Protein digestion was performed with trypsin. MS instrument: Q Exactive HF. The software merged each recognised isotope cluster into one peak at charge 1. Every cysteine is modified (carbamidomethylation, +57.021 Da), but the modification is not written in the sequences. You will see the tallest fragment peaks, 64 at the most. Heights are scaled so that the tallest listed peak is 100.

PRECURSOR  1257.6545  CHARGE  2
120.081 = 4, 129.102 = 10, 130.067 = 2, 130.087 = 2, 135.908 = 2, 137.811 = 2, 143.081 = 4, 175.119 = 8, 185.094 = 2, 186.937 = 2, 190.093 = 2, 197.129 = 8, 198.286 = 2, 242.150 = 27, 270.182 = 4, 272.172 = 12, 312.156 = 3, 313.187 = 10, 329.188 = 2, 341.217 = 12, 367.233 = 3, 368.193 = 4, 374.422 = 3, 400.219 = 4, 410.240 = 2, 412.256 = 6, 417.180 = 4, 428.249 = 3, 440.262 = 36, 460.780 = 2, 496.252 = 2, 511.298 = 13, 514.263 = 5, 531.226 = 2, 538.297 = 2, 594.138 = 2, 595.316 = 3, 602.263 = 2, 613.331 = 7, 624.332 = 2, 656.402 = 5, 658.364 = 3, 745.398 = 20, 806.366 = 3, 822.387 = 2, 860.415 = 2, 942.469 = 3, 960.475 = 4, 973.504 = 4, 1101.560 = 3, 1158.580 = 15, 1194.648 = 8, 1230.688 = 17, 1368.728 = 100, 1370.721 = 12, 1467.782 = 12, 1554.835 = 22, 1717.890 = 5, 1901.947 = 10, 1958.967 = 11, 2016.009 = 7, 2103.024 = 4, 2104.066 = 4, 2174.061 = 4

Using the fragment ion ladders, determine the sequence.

Neutral mass 2513.294 Da (precursor m/z 1257.6545, 2+).

From a start of water plus a proton (19.018), the y ions read from the C-terminal end:
y1 175.119: +156.101 = R
y2 272.172: +97.053 = P
y4 440.262: +168.090 = perhaps A + P (order unknown)
y5 511.298: +71.036 = A
y6 658.364: +147.066 = F
y7 745.398: +87.034 = S
y8 860.415: +115.017 = D
y9 973.504: +113.089 = L/I
y10 1101.560: +128.056 = Q
y11 1158.580: +57.020 = G
y13 1368.728: +210.148 = perhaps L/I + P (order unknown)
y14 1467.782: +99.054 = V
y16 1717.890: +250.108 = perhaps S + Y (order unknown)
y ion 2016.009: +298.119 = residues not identified by this step
y ion 2103.024: +87.015 = S
y ion 2174.061: +71.037 = A
Beyond the last y ion, up to the whole peptide (MH+): 340.24 = residues not identified by this step

The b series is read from the N-terminus and starts from a proton (1.007):
b2 143.081: +142.074 = possibly A + A
b3 242.150: +99.069 = V
b4 341.217: +99.067 = V
b5 412.256: +71.039 = A
b ion 613.331: +201.075 = perhaps N + S (order unknown)
b ion 960.475: +347.144 = residues not identified by this step

From b 613.331, y 2016.009 and the neutral mass: 114.03 = possibly N, or G + G
From b 613.331, y 1717.890 and the neutral mass: 184.09 = perhaps P + S (order unknown)
From b 960.475, y 1717.890 and the neutral mass: 163.06 = Y
From b 960.475, y 1467.782 and the neutral mass: 87.05 = S

Partial sequence: [142.074]VVAS[114.03][184.09]YSV[210.148]GQLDSFA[168.090]PR. Any L could be I.

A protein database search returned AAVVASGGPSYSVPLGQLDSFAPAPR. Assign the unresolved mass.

The gap of 142.074 is AA, calculated 142.074.
The gap of 114.03 is GG, calculated 114.043.
The gap of 184.09 is PS, calculated 184.085.
The gap of 210.148 is PL, calculated 210.137.
The gap of 168.090 is PA, calculated 168.090.
Total: 2513.291 Da calculated, 2513.294 Da from the precursor.

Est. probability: 0.99
Matched peaks: 120.08 [immonium F], 143.08 [b2+], 175.12 [y1+], 185.09 [internal-PS], 197.13 [internal-VP], 242.15 [b3+], 270.18 [internal-AVV], 272.17 [y2+], 341.22 [b4+], 367.23 [internal-VPLG], 412.26 [b5+], 440.26 [y4+], 511.30 [y5+], 538.30 [b7-H2O+], 595.32 [b8-H2O+], 613.33 [b8+], 624.33 [internal-PLGQLD], 658.36 [y6+], 745.40 [y7+], 860.42 [y8+], 942.47 [b11-H2O+], 960.48 [b11+], 973.50 [y9+], 1101.56 [y10+], 1158.58 [y11+], 1368.73 [y13+], 1467.78 [y14+], 1554.84 [y15+], 1717.89 [y16+], 1901.95 [y18+], 1958.97 [y19+], 2016.01 [y20+], 2103.02 [y21+], 2174.06 [y22+]